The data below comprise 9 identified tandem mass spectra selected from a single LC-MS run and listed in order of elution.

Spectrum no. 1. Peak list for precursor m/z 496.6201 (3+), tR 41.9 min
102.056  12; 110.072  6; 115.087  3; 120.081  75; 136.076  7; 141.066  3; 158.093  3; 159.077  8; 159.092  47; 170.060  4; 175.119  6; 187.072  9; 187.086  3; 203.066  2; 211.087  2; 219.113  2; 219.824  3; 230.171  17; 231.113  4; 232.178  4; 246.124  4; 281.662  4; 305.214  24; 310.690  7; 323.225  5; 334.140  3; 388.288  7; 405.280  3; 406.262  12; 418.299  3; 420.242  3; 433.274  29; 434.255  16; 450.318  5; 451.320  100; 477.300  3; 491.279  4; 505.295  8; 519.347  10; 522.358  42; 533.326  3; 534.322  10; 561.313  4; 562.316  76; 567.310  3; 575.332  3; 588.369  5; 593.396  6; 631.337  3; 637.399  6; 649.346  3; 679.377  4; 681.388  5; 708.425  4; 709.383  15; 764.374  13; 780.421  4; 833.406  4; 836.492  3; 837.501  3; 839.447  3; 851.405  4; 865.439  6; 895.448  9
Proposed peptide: [TMTpro]-QEFADAAK[TMTpro]
Probability correct: 90%
Theoretical neutral mass: 1486.8277 Da
Mass error: +7.2 ppm
Explained intensity: 61%
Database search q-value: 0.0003
Observed mass: 1486.838 Da
Stretches of unproven order: none
Identified fragments: 102.056 -> immonium E; 120.081 -> immonium F; 159.077 -> internal AD-28; 187.072 -> internal AD; 219.113 -> internal FA; 305.214 -> intact tag; 334.140 -> internal FAD; 405.280 -> a1; 433.274 -> b1; 451.320 -> y1; 522.358 -> y2; 534.322 -> a2; 562.316 -> b2; 593.396 -> y3; 681.388 -> a3; 708.425 -> y4; 709.383 -> b3; 780.421 -> b4; 895.448 -> b5

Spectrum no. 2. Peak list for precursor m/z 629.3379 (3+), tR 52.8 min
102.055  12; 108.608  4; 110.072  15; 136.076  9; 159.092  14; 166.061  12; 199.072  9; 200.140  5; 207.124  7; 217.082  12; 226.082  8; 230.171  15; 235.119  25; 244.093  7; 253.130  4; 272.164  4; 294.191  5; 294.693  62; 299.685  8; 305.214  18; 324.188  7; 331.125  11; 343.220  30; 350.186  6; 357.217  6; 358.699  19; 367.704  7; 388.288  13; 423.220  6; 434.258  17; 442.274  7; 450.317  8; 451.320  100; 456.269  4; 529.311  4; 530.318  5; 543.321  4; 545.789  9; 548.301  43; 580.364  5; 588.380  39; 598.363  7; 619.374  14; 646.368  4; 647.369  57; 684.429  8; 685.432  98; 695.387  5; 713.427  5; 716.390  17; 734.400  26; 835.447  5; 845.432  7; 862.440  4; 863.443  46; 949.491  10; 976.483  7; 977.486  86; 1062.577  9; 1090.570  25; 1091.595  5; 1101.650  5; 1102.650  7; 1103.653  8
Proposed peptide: [TMTpro]-HTLGYWEDEK[TMTpro]
Probability correct: 99%
Theoretical neutral mass: 1884.9867 Da
Mass error: +2.7 ppm
Explained intensity: 20%
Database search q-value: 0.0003
Observed mass: 1884.992 Da
Stretches of unproven order: L3-G4, Y5-W6
Identified fragments: 102.055 -> immonium E; 110.072 -> immonium H; 136.076 -> immonium Y; 159.092 -> immonium W; 272.164 -> b2^2; 305.214 -> intact tag; 357.217 -> b4^2; 442.274 -> b1; 451.320 -> y1; 543.321 -> b2; 580.364 -> y2; 695.387 -> y3; 713.427 -> b4; 1062.577 -> b6
Further peaks fit a co-eluting peptide: [TMTpro]-ENVSENLIPHK[TMTpro], 3+, precursor 630.03. Ions: 548.301 -> b2; 588.380 -> y2; 647.369 -> b3; 685.432 -> y3; 734.400 -> b4; 863.443 -> b5; 977.486 -> b6; 1090.570 -> b7

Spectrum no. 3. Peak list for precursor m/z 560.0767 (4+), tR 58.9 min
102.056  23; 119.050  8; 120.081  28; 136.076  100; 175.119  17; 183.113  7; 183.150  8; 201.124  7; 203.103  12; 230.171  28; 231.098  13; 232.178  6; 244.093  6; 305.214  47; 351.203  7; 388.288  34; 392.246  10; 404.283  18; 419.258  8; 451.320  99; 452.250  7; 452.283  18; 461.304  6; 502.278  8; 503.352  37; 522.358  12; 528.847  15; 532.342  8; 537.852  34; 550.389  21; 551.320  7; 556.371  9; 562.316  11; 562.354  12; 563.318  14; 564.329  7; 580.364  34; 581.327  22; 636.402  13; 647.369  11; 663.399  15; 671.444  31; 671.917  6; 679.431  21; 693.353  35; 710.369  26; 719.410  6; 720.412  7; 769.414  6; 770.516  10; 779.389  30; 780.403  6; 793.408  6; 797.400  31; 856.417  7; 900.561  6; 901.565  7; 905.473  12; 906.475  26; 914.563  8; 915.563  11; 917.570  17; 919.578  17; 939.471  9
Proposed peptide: [TMTpro]-FEESVTEK[TMTpro]VEK[TMTpro]
Probability correct: 99%
Theoretical neutral mass: 2236.2772 Da
Mass error: +0.2 ppm
Explained intensity: 38%
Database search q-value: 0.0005
Observed mass: 2236.278 Da
Stretches of unproven order: V5-E7
Identified fragments: 102.056 -> immonium E; 120.081 -> immonium F; 305.214 -> intact tag; 451.320 -> y1; 452.283 -> b1; 556.371 -> y4^2; 562.354 -> y2-18; 563.318 -> b2-18; 580.364 -> y2; 581.327 -> b2; 663.399 -> internal TEK[TMTpro]; 679.431 -> y3; 710.369 -> b3; 779.389 -> b4-18; 797.400 -> b4

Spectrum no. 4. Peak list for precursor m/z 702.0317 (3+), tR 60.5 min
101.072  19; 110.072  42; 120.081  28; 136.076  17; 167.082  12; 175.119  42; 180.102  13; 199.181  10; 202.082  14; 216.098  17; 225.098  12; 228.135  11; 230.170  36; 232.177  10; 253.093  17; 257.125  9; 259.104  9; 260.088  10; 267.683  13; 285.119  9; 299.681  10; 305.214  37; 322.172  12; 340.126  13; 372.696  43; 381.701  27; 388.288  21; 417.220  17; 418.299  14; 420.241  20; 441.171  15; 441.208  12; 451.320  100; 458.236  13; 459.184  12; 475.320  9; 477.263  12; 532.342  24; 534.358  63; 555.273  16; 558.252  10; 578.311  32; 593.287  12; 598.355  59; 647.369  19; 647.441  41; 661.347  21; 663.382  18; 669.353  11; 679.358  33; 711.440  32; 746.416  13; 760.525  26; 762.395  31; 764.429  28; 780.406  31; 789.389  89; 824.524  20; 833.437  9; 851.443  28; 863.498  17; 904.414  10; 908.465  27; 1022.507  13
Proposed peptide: [TMTpro]-GLGMTVISHDPYAPADR
Probability correct: 98%
Theoretical neutral mass: 2103.0744 Da
Mass error: -0.5 ppm
Explained intensity: 26%
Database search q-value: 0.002
Observed mass: 2103.073 Da
Stretches of unproven order: G1-L2, I7-H9, P11-A13, P14-D16
Identified fragments: 110.072 -> immonium H; 136.076 -> immonium Y; 175.119 -> y1; 305.214 -> intact tag; 340.126 -> internal SHD; 441.208 -> y4-17; 458.236 -> y4; 475.320 -> b2; 532.342 -> b3; 663.382 -> b4; 746.416 -> b5-18; 764.429 -> b5; 789.389 -> y7; 863.498 -> b6; 904.414 -> y8

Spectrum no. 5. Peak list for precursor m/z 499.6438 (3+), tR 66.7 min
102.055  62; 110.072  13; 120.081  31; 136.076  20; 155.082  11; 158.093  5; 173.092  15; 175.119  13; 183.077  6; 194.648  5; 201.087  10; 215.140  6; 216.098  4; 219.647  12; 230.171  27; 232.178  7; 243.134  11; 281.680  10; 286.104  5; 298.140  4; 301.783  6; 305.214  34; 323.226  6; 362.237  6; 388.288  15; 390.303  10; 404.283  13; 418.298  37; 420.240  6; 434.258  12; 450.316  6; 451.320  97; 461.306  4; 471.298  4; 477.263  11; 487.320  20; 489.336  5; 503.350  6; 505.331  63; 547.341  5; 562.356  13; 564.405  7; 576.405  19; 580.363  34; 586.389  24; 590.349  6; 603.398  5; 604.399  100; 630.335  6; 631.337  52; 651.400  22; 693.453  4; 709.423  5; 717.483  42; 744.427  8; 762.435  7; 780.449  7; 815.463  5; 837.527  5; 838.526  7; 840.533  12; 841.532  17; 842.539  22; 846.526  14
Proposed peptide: [TMTpro]-LSVLEAEK[TMTpro]
Probability correct: 99%
Theoretical neutral mass: 1495.9107 Da
Mass error: -0.7 ppm
Explained intensity: 61%
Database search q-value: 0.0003
Observed mass: 1495.910 Da
Stretches of unproven order: none
Identified fragments: 102.055 -> immonium E; 173.092 -> internal EA-28; 183.077 -> internal EA-18; 201.087 -> internal EA; 215.140 -> internal LE-28; 243.134 -> internal LE; 281.680 -> y2-18^2; 305.214 -> intact tag; 390.303 -> a1; 418.298 -> b1; 451.320 -> y1; 487.320 -> b2-18; 505.331 -> b2; 562.356 -> y2-18; 576.405 -> a3; 580.363 -> y2; 586.389 -> b3-18; 604.399 -> b3; 651.400 -> y3; 717.483 -> b4; 762.435 -> y4-18; 780.449 -> y4; 846.526 -> b5

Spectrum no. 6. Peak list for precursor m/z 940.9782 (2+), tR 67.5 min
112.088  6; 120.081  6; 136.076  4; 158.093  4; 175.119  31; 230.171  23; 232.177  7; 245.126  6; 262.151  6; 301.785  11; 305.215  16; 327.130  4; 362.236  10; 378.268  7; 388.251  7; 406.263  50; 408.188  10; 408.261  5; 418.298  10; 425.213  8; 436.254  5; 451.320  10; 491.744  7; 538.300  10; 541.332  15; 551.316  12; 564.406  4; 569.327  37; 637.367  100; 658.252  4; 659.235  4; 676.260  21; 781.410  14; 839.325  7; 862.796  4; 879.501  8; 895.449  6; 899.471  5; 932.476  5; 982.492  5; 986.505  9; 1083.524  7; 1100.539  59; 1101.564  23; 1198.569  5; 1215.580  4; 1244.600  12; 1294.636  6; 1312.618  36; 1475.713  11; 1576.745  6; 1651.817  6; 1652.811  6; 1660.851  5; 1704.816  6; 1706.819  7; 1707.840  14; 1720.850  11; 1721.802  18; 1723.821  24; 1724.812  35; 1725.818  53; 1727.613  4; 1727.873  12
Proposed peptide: [TMTpro]-TYPDNSFDVIYSR
Probability correct: 90%
Theoretical neutral mass: 1879.9277 Da
Mass error: +7.5 ppm
Explained intensity: 57%
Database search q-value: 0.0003
Observed mass: 1879.942 Da
Stretches of unproven order: F7-D8
Identified fragments: 112.088 -> immonium R-17; 120.081 -> immonium F; 136.076 -> immonium Y; 158.093 -> y1-17; 175.119 -> y1; 245.126 -> y2-17; 262.151 -> y2; 305.215 -> intact tag; 327.130 -> internal PDN; 378.268 -> a1; 406.263 -> b1; 408.188 -> y3-17; 425.213 -> y3; 538.300 -> y4; 541.332 -> a2; 551.316 -> b2-18; 569.327 -> b2; 637.367 -> y5; 676.260 -> internal PDNSFD; 781.410 -> b4; 895.449 -> b5; 899.471 -> y7; 982.492 -> b6; 986.505 -> y8; 1083.524 -> y9-17; 1100.539 -> y9; 1215.580 -> y10; 1312.618 -> y11; 1706.819 -> b12

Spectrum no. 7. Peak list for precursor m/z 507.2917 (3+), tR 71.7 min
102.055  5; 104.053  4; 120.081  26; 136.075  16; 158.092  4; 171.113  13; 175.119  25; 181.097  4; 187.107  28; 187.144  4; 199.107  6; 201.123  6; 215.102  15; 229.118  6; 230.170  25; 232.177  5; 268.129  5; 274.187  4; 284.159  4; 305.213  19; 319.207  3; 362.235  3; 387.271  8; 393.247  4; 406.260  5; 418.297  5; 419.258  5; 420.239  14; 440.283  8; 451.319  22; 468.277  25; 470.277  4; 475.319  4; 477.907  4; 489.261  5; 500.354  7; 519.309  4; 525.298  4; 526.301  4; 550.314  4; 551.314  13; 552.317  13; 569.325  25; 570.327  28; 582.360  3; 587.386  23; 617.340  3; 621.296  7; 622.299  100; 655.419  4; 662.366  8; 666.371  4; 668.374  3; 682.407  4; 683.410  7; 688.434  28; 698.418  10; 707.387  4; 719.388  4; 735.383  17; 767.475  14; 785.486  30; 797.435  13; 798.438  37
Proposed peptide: [TMTpro]-DSDLPTSLLVR
Probability correct: 99%
Theoretical neutral mass: 1518.8578 Da
Mass error: -3.0 ppm
Explained intensity: 40%
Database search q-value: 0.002
Observed mass: 1518.853 Da
Stretches of unproven order: S2-D3
Identified fragments: 158.092 -> y1-17; 175.119 -> y1; 274.187 -> y2; 305.213 -> intact tag; 387.271 -> y3; 393.247 -> y7^2; 420.239 -> b1; 489.261 -> b2-18; 500.354 -> y4; 587.386 -> y5; 622.299 -> b3; 688.434 -> y6; 707.387 -> a4; 735.383 -> b4; 767.475 -> y7-18; 785.486 -> y7

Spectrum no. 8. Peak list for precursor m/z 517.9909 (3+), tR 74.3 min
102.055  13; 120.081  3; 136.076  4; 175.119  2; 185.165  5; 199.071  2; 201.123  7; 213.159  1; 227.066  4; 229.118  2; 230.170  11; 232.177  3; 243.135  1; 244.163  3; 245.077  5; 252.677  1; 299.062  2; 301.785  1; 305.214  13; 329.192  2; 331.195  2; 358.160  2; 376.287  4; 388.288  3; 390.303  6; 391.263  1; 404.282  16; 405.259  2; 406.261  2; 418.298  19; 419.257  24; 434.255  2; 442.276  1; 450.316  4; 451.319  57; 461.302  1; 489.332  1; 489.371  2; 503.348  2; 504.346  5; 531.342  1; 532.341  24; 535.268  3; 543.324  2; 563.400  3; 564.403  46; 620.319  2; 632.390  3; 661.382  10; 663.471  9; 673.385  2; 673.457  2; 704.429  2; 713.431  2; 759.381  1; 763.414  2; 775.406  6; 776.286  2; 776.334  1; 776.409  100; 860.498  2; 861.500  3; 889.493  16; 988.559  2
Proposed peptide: [TMTpro]-NIEDIVLK[TMTpro]
Probability correct: 99%
Theoretical neutral mass: 1550.9529 Da
Mass error: -1.3 ppm
Explained intensity: 72%
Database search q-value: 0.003
Observed mass: 1550.951 Da
Stretches of unproven order: none
Identified fragments: 102.055 -> immonium E; 185.165 -> internal IV-28; 201.123 -> internal DI-28; 213.159 -> internal IV; 227.066 -> internal ED-18; 229.118 -> internal DI; 243.135 -> internal IE; 245.077 -> internal ED; 305.214 -> intact tag; 358.160 -> internal IED; 391.263 -> a1; 419.257 -> b1; 451.319 -> y1; 504.346 -> a2; 532.341 -> b2; 564.403 -> y2; 661.382 -> b3; 663.471 -> y3; 759.381 -> b4-17; 776.409 -> b4; 861.500 -> a5; 889.493 -> b5; 988.559 -> b6

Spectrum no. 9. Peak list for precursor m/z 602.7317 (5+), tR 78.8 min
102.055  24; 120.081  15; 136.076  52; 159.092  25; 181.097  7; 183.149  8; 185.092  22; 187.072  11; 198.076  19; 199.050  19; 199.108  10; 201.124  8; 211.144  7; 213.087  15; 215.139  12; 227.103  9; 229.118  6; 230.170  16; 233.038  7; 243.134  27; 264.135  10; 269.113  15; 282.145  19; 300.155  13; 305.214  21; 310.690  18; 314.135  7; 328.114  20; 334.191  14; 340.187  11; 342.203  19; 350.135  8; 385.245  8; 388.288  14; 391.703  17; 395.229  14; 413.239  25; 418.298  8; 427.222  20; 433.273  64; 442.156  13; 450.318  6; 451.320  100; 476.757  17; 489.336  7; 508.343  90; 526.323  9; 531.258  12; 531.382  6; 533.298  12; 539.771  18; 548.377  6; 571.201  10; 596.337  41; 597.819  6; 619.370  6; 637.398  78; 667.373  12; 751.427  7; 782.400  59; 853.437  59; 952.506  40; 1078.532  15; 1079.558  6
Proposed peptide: [TMTpro]-QYADAVIEVLPTTLIPDDNEGK[TMTpro]
Probability correct: 90%
Theoretical neutral mass: 3008.6203 Da
Mass error: +0.6 ppm
Explained intensity: 68%
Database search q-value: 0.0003
Observed mass: 3008.622 Da
Stretches of unproven order: I7-I15, P16-D18, N19-E20
Identified fragments: 102.055 -> immonium E; 136.076 -> immonium Y; 181.097 -> internal PT-18; 183.149 -> internal LP-28; 185.092 -> internal PD-28; 187.072 -> internal AD; 199.108 -> internal PT; 201.124 -> internal EV-28; 211.144 -> internal LP; 213.087 -> internal PD; 215.139 -> internal TL; 229.118 -> internal EV; 243.134 -> internal IE; 282.145 -> internal PTT-18; 300.155 -> internal PTT; 305.214 -> intact tag; 328.114 -> internal PDD; 342.203 -> internal VIE; 350.135 -> internal YAD; 413.239 -> internal AVIE; 433.273 -> b1; 442.156 -> internal PDDN; 451.320 -> y1; 508.343 -> y2; 526.323 -> internal PTTLI; 531.258 -> y7-17^2; 539.771 -> y7^2; 571.201 -> internal PDDNE; 596.337 -> b2; 619.370 -> y3-18; 667.373 -> b3; 751.427 -> y4; 782.400 -> b4; 853.437 -> b5; 952.506 -> b6; 1078.532 -> y7

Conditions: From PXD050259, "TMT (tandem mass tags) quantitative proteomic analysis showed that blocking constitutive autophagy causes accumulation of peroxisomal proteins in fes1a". Source species: Arabidopsis thaliana. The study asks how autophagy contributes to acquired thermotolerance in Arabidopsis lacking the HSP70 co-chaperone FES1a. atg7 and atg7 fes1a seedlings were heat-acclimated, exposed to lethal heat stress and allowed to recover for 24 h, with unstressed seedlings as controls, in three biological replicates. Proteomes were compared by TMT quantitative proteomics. The sample: material: seedlings; medium: MS solid medium. The protein sample was treated with trypsin for digestion. The measurements used Q Exactive HF as the mass spectrometer and HCD for fragmentation.